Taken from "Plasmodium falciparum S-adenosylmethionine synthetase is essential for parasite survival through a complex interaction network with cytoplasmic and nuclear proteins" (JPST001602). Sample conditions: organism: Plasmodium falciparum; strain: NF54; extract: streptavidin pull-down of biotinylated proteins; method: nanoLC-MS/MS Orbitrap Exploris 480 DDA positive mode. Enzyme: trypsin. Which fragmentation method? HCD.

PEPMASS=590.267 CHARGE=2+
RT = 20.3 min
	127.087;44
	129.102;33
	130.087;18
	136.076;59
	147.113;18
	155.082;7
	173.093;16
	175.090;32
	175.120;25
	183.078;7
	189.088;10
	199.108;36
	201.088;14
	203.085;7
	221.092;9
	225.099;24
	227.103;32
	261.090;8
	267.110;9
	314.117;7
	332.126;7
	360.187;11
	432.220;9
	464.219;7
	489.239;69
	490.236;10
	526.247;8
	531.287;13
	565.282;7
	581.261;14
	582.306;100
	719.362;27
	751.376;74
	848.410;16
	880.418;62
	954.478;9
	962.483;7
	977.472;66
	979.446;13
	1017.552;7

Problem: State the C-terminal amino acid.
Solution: Arginine (R).

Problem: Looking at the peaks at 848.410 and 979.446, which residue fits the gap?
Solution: Taking the difference yields 131.036, in agreement with methionine (M), residue mass 131.040.

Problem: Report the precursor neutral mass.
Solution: 1178.519 Da, found by subtracting 1.00728 from the m/z and multiplying the difference by 2.

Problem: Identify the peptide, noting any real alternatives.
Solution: EAMEHPYFR - 0.99

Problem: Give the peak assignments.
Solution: y1 175.120, y4 582.306, y5 719.362, y5 2+ 360.187, y6 848.410, y7 979.446, y7 2+ 490.236, b2 201.088, b3 332.126, y4-NH3 565.282, b2-H2O 183.078, b3-H2O 314.117, a2 173.093, precursor-H2O 2+ 581.261, Y immonium 136.076

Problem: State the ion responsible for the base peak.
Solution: Assignment for m/z 582.306: y4, i.e. the last 4 residues (PYFR), charge 1+.

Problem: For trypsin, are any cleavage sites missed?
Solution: The peptide contains none.

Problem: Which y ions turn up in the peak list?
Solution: y1, y4, y5, y6 and y7.